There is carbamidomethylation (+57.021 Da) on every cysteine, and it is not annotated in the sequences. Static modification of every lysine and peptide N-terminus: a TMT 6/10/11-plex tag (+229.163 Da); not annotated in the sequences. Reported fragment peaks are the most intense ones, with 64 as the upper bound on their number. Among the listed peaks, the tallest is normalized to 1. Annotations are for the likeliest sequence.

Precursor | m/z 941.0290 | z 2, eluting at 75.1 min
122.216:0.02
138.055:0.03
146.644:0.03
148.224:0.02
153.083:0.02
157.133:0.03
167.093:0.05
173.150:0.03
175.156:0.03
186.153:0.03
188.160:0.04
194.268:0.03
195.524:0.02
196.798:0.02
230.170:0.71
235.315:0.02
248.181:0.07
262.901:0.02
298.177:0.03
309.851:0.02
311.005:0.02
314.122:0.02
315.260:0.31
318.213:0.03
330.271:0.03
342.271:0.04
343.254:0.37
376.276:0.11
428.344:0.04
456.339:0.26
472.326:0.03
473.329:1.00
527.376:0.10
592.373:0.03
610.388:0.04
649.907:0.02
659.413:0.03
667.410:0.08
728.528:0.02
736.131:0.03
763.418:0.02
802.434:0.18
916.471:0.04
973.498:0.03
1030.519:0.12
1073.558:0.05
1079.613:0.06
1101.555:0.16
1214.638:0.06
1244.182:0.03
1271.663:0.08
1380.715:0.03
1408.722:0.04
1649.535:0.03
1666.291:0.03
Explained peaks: 230.17: whole tag, 315.26: a1, 343.25: b1, 376.28: y1, 428.34: a2, 456.34: b2, 473.33: y2, 527.38: b3, 592.37: y3-H2O, 610.39: y3, 667.41: y4, 802.43: b5, 916.47: b7, 973.50: b8, 1030.52: b9, 1073.56: a10, 1079.61: y10, 1101.56: b10, 1214.64: b11, 1271.66: b12, 1408.72: b13
ID: IIACDGGGGALGHPK (99%)
Mods: only the fixed ones
Molecular formula: C76[13C]8H139N21[15N]2O23S
Calculated monoisotopic mass: 1880.0344 Da
Precursor mass error: +4.8 ppm
Cleavages seen: 12 of 14
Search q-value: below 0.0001
Taxon: Mus musculus
Residues whose order the peaks leave open: C4-D5

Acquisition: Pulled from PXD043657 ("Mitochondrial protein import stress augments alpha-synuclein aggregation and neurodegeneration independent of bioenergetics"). Taxonomy: Mus musculus. Conditions of this sample: material: spinal cord, Triton X-100 insoluble fraction; extract: 0.5% Triton X-100 insoluble fraction. Protein cleavage by trypsin. For these measurements the instrument was Orbitrap Fusion Lumos.